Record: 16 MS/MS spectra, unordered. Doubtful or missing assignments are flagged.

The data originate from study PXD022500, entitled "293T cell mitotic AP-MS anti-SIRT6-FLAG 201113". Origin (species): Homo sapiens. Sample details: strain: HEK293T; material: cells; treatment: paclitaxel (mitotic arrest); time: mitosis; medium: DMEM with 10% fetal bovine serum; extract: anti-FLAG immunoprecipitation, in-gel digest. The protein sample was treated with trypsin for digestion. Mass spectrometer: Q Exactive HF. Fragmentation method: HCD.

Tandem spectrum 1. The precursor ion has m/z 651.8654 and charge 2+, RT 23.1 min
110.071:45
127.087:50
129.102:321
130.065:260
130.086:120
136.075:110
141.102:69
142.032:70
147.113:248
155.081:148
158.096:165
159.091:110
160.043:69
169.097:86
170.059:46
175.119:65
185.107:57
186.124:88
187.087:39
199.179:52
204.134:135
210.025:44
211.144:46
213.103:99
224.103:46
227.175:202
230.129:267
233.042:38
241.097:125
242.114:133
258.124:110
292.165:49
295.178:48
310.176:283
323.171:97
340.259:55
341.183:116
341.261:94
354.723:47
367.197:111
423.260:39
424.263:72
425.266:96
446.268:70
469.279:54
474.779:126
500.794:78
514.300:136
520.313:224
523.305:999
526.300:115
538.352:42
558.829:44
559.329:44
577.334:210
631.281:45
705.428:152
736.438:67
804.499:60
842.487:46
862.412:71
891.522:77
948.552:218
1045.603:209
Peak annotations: y1 (147.113) | y2 (310.176) | y3 (423.260) | y4 (520.313) | y5 (705.428) | y6 (804.499) | y7 (891.522) | y7^2 (446.268) | y8 (948.552) | y8^2 (474.779) | y9 (1045.603) | y9^2 (523.305) | y10^2 (558.829) | b2 (258.124) | y1-H2O (129.102) | y1-NH3 (130.086) | y2-H2O (292.165) | y9-H2O^2 (514.300) | a2 (230.129) | internal-PG-CO (127.087) | internal-AP-CO (141.102) | internal-PG (155.081) | internal-AP (169.097) | internal-PI (211.144) | internal-PGS-H2O (224.103) | internal-PGS (242.114) | internal-PGSV (341.183) | internal-SVK(+57.02)P (469.279) | internal-PGSVK(+57.02) (526.300) | imm. Y (136.075) | imm. W (159.091) | y10^2 isotope (559.329)
Top candidate: WAPGSVK(+57.02)PIYK
Certainty: 70%

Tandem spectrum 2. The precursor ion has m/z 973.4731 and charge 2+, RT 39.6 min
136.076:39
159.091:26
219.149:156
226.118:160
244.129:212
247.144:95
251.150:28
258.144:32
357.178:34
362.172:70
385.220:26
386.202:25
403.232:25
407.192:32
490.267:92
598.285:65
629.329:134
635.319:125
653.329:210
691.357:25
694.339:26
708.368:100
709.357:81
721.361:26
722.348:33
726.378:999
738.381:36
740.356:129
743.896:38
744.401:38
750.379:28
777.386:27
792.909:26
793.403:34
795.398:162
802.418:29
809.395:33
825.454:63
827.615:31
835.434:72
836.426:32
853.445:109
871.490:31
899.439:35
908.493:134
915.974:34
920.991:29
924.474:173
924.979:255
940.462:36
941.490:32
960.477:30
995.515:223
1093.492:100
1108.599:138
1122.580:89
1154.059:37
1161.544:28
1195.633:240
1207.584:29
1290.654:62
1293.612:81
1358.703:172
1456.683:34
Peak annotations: y3 (403.232) | y5 (629.329) | y6 (726.378) | y9 (1093.492) | y11 (1293.612) | y12 (1456.683) | b2 (247.144) | b3 (362.172) | b4 (490.267) | b5 (653.329) | b6 (740.356) | b7 (853.445) | y2-NH3 (258.144) | y3-H2O (385.220) | y3-NH3 (386.202) | y6-H2O (708.368) | y6-NH3 (709.357) | y7-H3PO4 (795.398) | y8-H3PO4 (908.493) | y9-H3PO4 (995.515) | y10-H3PO4 (1108.599) | y11-H3PO4 (1195.633) | y12-H3PO4 (1358.703) | y13-H3PO4^2 (743.896) | b5-H2O (635.319) | b6-H2O (722.348) | b7-H2O (835.434) | b7-NH3 (836.426) | b10-H3PO4 (1122.580) | a2 (219.149) | a7 (825.454) | precursor-H3PO4^2 (924.474) | internal-DK (244.129) | internal-DKY (407.192) | imm. Y (136.076) | y13-H3PO4^2 isotope (744.401) | precursor-H3PO4^2 isotope (924.979)
Top candidate: FVDKYSISLS(+79.97)PPEQQK
Certainty: 99%
Precursor error: +4.2 ppm | Backbone bonds with an ion: 9 of 15 | Residues whose order the peaks leave open: F1-V2, S8-S10, P12-E13, Q14-K16

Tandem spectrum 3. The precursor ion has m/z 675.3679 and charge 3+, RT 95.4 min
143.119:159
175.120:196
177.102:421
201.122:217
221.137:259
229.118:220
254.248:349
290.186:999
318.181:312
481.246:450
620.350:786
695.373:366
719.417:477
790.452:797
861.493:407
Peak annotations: y1 (175.120) | y5 (620.350) | y6 (719.417) | y7 (790.452) | y8 (861.493) | b2 (318.181) | b3 (481.246) | b5 (695.373) | a1 (177.102) | a2 (290.186)
Top candidate: (+57.02)-FIYITPEELAAVANFIR
Certainty: 70%

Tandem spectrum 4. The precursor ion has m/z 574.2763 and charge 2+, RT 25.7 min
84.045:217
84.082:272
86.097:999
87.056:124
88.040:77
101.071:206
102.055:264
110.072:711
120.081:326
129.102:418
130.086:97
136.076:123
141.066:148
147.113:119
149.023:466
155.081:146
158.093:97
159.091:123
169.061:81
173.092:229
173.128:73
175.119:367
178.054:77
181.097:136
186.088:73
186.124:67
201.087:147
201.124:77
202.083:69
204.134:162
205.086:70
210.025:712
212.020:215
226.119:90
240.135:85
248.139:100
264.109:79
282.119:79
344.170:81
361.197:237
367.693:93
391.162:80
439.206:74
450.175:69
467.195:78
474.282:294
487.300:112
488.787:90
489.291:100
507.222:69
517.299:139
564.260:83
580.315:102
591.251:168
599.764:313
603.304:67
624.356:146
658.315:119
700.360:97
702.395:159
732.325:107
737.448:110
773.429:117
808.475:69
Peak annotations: none made
Top candidate: unknown

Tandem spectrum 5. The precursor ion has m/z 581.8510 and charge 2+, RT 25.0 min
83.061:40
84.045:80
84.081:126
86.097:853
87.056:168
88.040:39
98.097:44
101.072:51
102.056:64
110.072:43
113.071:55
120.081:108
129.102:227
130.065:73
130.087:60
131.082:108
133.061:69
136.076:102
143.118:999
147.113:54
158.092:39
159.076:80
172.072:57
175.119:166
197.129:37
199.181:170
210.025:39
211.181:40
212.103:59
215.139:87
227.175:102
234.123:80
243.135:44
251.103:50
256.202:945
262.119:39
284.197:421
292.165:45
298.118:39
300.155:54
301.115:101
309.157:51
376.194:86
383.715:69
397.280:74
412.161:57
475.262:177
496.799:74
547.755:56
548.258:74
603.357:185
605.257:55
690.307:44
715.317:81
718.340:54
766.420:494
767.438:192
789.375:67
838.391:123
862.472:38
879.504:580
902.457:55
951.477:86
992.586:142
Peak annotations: y1 (175.119) | y3 (376.194) | y4 (475.262) | y5 (603.357) | y6 (766.420) | y6^2 (383.715) | y7 (879.504) | y8 (992.586) | y8^2 (496.799) | b2 (284.197) | b3 (397.280) | y1-NH3 (158.092) | y7-NH3 (862.472) | a1 (143.118) | a2 (256.202) | internal-LI-CO (199.181) | internal-LI (227.175) | internal-YK (292.165) | imm. K-NH3 (84.081) | imm. L/I (86.097) | imm. N (87.056) | imm. Y (136.076)
Top candidate: (+57.02)-LLIYKVSNR
Certainty: 80%

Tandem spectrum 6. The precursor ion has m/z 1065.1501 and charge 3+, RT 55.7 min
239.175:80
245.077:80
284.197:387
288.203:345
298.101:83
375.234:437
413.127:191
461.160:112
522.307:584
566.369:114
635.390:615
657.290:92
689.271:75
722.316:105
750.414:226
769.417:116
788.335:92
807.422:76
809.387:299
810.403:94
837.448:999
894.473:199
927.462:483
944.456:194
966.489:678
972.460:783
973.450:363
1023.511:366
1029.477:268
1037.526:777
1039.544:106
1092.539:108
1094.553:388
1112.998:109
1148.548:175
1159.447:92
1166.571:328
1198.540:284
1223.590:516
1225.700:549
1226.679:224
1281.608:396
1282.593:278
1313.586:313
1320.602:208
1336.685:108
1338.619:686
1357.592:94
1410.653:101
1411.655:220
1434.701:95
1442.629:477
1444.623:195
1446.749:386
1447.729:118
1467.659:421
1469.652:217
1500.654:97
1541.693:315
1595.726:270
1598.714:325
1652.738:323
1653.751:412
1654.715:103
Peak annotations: y2 (288.203) | y3 (375.234) | y4 (522.307) | y5 (635.390) | y6 (750.414) | y7 (837.448) | y8 (966.489) | y9 (1037.526) | y10 (1166.571) | y11 (1338.619) | y12 (1467.659) | y13 (1595.726) | y14 (1652.738) | b3 (284.197) | b8 (972.460) | b11 (1313.586) | b11^2 (657.290) | b12 (1442.629) | b13 (1541.693) | b14 (1598.714) | y10-H2O (1148.548) | y11-H2O (1320.602) | b25-H2O^2 (1444.623) | internal-ED (245.077) | internal-C(+57.02)HY (461.160) | y14 isotope (1653.751)
Top candidate: ALVLDC(+57.02)HYPEDEVGQED(+57.02)EAESDIFSIR
Certainty: 30%
Next best: ALVLDC(+57.02)HYPEDEVGQEDE(+57.02)AESDIFSIR, 25%; ALVLDC(+57.02)HYPEDEVGQEDEAE(+57.02)SDIFSIR, 10%; ALVLDC(+57.02)HYPEDEVGQE(+57.02)DEAESDIFSIR, 5%
The doubt is over which residue is modified.

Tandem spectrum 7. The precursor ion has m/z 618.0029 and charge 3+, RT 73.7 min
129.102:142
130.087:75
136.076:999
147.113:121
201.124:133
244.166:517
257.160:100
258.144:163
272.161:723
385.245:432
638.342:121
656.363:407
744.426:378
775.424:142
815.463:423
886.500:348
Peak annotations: y1 (147.113) | y4^2 (244.166) | y6 (744.426) | y7 (815.463) | y8 (886.500) | b2 (272.161) | b3 (385.245) | b6 (656.363) | y1-H2O (129.102) | y1-NH3 (130.087) | y2-H2O (257.160) | y2-NH3 (258.144) | imm. Y (136.076)
Top candidate: (+57.02)-TLLVDGFYAAEQVLQK
Certainty: 75%

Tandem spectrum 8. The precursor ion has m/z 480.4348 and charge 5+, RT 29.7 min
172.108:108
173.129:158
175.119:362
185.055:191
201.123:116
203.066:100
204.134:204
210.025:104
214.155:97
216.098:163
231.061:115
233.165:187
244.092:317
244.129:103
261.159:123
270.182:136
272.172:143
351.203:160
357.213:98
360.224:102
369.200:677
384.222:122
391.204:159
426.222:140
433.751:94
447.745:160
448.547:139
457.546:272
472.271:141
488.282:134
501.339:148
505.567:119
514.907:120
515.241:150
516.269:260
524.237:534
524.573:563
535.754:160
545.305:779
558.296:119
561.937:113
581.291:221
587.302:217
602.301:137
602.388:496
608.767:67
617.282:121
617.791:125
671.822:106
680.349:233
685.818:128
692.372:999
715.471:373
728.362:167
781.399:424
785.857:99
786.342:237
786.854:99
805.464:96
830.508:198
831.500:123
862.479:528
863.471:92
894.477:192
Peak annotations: y1 (175.119) | y3 (369.200) | y4 (516.269) | y5 (587.302) | b4 (558.296) | b8^2 (535.754) | b9^2 (617.282) | b10^2 (685.818) | b10^3 (457.546) | b12^2 (785.857) | b12^3 (524.237) | b13^3 (561.937) | b9-NH3^2 (608.767) | b12^3 isotope (524.573)
Top candidate: RSEK(+57.02)PNWDYHAEIQAFGHR
Certainty: 30%
Next best: (+57.02)-RSEKPNWDYHAEIQAFGHR, 25%; RSE(+57.02)KPNWDYHAEIQAFGHR, 15%
The doubt is over which residue is modified.

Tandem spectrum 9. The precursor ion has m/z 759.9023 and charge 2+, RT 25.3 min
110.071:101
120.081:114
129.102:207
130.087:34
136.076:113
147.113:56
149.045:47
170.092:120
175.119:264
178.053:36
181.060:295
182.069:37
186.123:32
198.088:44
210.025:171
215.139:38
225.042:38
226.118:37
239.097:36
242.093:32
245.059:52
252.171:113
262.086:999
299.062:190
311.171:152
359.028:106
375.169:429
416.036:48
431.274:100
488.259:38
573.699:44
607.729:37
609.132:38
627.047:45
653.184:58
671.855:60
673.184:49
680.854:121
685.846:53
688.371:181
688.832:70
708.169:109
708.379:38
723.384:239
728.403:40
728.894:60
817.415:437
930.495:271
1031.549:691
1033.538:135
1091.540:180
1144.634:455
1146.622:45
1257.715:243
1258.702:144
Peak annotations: y1 (175.119) | y3 (431.274) | y5 (688.371) | y6 (817.415) | y7 (930.495) | y8 (1031.549) | y9 (1144.634) | y10 (1257.715) | b2 (262.086) | b3 (375.169) | b4 (488.259) | b2-CH4SO (198.088) | b2-NH3 (245.059) | b3-CH4SO (311.171) | internal-LT (215.139)
Top candidate: NM(+15.99)LLTLEQEAK(+57.02)R
Certainty: 70%

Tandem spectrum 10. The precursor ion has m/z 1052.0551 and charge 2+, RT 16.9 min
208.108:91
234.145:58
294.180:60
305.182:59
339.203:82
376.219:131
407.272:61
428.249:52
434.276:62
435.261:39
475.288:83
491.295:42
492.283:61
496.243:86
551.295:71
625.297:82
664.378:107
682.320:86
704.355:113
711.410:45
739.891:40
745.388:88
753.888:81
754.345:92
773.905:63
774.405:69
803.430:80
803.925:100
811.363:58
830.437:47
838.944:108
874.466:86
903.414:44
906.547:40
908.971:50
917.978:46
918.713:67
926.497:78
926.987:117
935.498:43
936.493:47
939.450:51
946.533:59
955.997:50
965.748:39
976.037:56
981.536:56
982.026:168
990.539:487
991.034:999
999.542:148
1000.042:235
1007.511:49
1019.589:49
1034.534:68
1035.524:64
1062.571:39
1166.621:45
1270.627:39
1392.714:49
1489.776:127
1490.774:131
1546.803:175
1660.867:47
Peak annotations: y2 (234.145) | y3 (305.182) | y4 (376.219) | y5 (475.288) | y7 (711.410) | b3 (339.203) | y10-H2O (1166.621) | b2-H2O (208.108) | b4-H2O (434.276) | b4-NH3 (435.261) | b5-H2O (491.295) | b5-NH3 (492.283)
Top candidate: QPLLGPPESM(+57.02)REHVVAASK
Certainty: 15%
Next best: QPLLGPPESMRE(+57.02)HVVAASK, 10%; QPLLGPPE(+57.02)SMREHVVAASK, 10%
The doubt is over which residue is modified.

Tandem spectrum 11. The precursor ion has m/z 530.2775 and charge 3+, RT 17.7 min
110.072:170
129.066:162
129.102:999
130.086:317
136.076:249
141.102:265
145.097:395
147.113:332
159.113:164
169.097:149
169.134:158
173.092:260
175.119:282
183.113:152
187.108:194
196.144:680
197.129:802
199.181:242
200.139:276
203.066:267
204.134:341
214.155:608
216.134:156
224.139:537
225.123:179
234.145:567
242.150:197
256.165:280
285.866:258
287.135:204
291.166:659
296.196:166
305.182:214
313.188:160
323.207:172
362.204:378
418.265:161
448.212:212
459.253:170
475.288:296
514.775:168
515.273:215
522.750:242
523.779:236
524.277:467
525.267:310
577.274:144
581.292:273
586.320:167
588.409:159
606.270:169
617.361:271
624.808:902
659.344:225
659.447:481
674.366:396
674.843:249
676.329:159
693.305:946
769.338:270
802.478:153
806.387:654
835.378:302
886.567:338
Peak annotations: y1 (147.113) | y2 (234.145) | y3 (305.182) | y4 (418.265) | y6 (617.361) | y7 (802.478) | y8^2 (459.253) | y9^2 (523.779) | y10^2 (581.292) | y11^2 (624.808) | b2 (242.150) | y1-H2O (129.102) | y1-NH3 (130.086) | y2-H2O (216.134) | y9-H2O^2 (514.775) | b2-H2O (224.139) | b2-NH3 (225.123) | b3-H2O (323.207) | b5-H2O (525.267) | b7-H2O (769.338) | b10-H2O^2 (577.274) | a2 (214.155) | precursor-H2O^3 (524.277) | internal-AQL (313.188) | y9-H2O^2 isotope (515.273)
Top candidate: QLVSDEDK(+57.02)AQLASK
Certainty: 85%
Precursor error: +0.2 ppm | Backbone bonds with an ion: 11 of 13 | Residues whose order the peaks leave open: Q1-L2, A9-Q10

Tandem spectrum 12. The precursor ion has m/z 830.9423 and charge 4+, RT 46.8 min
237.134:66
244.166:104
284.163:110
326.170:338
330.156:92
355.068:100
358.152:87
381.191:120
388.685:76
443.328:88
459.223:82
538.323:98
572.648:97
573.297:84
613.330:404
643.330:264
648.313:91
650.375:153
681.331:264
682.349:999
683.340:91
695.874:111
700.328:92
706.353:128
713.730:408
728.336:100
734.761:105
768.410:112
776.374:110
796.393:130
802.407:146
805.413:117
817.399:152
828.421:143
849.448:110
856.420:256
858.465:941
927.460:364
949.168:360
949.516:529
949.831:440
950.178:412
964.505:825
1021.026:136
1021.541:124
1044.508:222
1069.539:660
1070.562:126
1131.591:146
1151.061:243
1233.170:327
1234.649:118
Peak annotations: y11^2 (695.874) | y14^2 (858.465) | y14^3 (572.648) | y16^2 (964.505) | y16^3 (643.330) | y17^2 (1021.026) | y18^2 (1070.562) | y21^2 (1233.170) | y24^3 (949.168) | b6 (573.297) | b8 (856.420) | y14-H2O^2 (849.448) | b3-H2O (284.163) | a8 (828.421) | internal-PEV (326.170) | internal-PPW (381.191) | internal-PEVVL (538.323) | internal-PPWPEV (706.353)
Top candidate: TSLSSPPWPEVVLPDPVEETRH(+57.02)HAEVVKK
Certainty: 10%
Next best: TSLSSPPWPEVVLPDPVEETRHH(+57.02)AEVVKK, 10%; TSLSSPPWPEVVLPDPVEETRHHAEVVK(+57.02)K, 5%
The doubt is over which residue is modified.

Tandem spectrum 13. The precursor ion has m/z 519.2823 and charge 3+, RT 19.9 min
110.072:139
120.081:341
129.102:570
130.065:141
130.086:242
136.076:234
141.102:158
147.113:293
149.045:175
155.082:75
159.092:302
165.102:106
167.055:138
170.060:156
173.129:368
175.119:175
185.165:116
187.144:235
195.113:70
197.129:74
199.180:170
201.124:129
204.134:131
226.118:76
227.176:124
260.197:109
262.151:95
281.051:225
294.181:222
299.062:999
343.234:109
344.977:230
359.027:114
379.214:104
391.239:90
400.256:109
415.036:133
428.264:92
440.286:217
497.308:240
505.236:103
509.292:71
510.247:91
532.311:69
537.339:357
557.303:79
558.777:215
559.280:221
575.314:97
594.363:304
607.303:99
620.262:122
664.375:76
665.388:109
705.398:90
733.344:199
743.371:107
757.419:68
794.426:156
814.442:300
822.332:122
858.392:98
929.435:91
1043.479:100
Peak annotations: y1 (147.113) | y3 (343.234) | y4 (440.286) | y5 (537.339) | b7^2 (510.247) | b8^2 (558.777) | b9^2 (607.303) | y1-H2O (129.102) | y1-NH3 (130.086) | internal-PPV (294.181) | imm. F (120.081) | imm. W (159.092) | b8^2 isotope (559.280)
Top candidate: KFDK(+57.02)WQEPPPVK
Certainty: 15%
Next best: KFD(+57.02)KWQEPPPVK, 10%; KFDKWQE(+57.02)PPPVK, 10%
The doubt is over which residue is modified.

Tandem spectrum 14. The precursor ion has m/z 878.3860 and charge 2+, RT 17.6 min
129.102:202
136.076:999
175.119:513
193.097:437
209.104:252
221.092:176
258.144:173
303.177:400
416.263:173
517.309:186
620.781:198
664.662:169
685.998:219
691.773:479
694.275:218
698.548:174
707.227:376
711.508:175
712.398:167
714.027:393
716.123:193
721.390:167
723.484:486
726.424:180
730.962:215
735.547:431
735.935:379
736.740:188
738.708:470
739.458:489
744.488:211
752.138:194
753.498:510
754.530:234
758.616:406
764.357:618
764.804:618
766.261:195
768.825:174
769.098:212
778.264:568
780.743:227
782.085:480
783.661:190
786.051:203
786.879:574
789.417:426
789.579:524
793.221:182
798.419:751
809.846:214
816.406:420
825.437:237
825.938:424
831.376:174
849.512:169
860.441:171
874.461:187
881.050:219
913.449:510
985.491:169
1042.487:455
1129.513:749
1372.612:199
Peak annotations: y1 (175.119) | y2 (303.177) | y3 (416.263) | y4 (517.309) | y7 (798.419) | y8 (913.449) | y9 (1042.487) | y10 (1129.513) | y12 (1372.612) | b2 (221.092) | y11-NH3^2 (620.781) | a2 (193.097) | imm. Y (136.076)
Top candidate: GYYN(+0.98)QSEDGSHTLQR
Certainty: 65%
Next best: GYYNQ(+0.98)SEDGSHTLQR, 20%

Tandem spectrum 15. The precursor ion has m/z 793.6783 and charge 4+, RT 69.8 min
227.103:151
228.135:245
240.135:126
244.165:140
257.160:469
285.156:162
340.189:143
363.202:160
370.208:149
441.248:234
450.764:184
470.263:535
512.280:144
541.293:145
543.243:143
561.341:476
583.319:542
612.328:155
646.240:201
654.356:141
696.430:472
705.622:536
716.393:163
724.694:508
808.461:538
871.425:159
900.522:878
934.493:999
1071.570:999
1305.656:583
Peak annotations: y2 (244.165) | y4 (470.263) | y5 (541.293) | y6 (612.328) | y8 (808.461) | b2 (228.135) | b4 (370.208) | b5 (441.248) | b6 (512.280) | b7 (583.319) | b8 (654.356) | internal-PAA (240.135) | internal-AAAA (285.156)
Top candidate: (+57.02)-AVAAAAAAAVTPAAIAAATTTLAQEEPVAAPEPK
Certainty: 35%

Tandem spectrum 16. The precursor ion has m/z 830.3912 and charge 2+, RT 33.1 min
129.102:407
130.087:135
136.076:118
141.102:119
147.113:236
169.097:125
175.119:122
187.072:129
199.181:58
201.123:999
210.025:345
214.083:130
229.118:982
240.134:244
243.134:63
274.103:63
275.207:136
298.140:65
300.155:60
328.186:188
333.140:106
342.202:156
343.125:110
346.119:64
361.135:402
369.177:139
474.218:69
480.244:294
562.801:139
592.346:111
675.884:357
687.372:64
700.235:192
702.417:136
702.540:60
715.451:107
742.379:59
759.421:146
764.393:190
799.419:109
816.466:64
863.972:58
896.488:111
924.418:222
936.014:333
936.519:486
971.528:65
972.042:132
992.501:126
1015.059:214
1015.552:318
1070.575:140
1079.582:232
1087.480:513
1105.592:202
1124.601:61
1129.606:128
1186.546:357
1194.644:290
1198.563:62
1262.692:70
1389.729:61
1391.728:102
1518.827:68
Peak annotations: y1 (147.113) | y3 (480.244) | y6 (764.393) | y7 (924.418) | y8 (1087.480) | y9 (1186.546) | b4 (361.135) | b5 (474.218) | y1-H2O (129.102) | y1-NH3 (130.087) | b3-H2O (214.083) | b4-H2O (343.125) | a4 (333.140) | internal-SGE (274.103) | internal-GEI (300.155) | internal-EIV (342.202) | internal-C(+57.02)GQ (346.119) | imm. Y (136.076)
Top candidate: SSGEIVYC(+57.02)GQVFE(+57.02)K
Certainty: 75%